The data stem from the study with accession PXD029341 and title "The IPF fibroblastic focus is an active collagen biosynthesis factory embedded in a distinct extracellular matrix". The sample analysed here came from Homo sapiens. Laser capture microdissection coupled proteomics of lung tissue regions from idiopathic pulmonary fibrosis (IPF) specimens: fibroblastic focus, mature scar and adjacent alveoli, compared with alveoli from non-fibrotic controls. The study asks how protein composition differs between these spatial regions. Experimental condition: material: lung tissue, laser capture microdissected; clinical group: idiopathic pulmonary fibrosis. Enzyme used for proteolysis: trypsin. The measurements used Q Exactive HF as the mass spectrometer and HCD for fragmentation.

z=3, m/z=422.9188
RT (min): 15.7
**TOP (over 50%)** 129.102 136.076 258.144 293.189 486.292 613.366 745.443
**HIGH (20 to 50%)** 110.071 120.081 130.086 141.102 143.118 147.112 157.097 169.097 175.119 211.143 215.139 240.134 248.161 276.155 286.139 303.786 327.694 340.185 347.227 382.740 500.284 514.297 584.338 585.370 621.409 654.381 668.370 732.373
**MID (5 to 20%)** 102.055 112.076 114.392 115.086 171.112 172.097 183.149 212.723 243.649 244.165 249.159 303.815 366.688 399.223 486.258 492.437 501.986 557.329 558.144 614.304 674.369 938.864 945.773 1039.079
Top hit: unidentified